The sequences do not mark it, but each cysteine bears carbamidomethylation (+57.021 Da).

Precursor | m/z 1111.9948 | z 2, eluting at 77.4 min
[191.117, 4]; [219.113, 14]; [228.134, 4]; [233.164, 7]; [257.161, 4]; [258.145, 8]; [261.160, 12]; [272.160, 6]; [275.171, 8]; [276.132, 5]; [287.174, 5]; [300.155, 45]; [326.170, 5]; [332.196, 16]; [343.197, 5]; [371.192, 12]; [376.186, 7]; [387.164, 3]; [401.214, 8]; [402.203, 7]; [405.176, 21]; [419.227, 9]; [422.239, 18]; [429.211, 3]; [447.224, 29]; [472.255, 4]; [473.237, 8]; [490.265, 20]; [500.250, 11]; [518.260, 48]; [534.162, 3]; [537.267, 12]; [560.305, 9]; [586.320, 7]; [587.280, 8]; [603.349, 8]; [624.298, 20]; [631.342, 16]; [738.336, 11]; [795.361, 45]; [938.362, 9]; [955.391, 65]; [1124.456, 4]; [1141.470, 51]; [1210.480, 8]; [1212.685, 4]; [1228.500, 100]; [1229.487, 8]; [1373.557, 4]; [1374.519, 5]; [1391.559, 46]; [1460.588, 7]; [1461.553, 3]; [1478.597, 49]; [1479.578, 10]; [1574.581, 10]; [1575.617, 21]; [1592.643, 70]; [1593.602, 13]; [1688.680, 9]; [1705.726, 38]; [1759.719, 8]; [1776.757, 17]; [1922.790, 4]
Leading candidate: ADIFALNSYSWCGNSDFQK (99%)
Mods: only the fixed ones
Intensity explained: 84%
Bond coverage: 15 of 18
Protein: 1,3-beta-glucanosyltransferase (SMACR_06772, A0A8S8ZPZ2)
Position in protein: 225-243
Neutral mass: 2221.975 Da
Ion assignments: 1228.50 y10; 1592.64 y13; 955.39 y8; 1141.47 y9; 1478.60 y12; 518.26 b5; 1391.56 y11; 795.36 y7; 300.16 b3; 1705.73 y14; 447.22 b4; 1575.62 y13-NH3; 624.30 y5; 490.27 a5; 422.24 y3; 1776.76 y15; 631.34 b6; 332.20 int. IFA; 219.11 int. FA; 537.27 y4; 261.16 int. IF; 500.25 b5-H2O; 738.34 y6; 419.23 a4; 938.36 y8-NH3; 603.35 a6; 1759.72 y15-NH3; 1210.48 y10-H2O; 258.15 y2-NH3; 275.17 y2; 376.19 int. DIF; 1460.59 y12-H2O; 233.16 int. IF-CO; 272.16 a3; 276.13 int. FQ; 191.12 int. FA-CO; 257.16 y2-H2O; 1124.46 y9-NH3; 228.13 int. LN; 1373.56 y11-H2O; 429.21 b4-H2O

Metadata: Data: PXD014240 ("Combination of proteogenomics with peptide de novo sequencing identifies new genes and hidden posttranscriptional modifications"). The analysed material came from Sordaria macrospora. Sample details: strain: R19027 (wild type); genotype: wild type; genome: PRJNA391581; material: mycelium; time: 7 days; medium: BMM liquid medium; method: trypsin digestion, pH 8. Proteolysis was carried out with trypsin.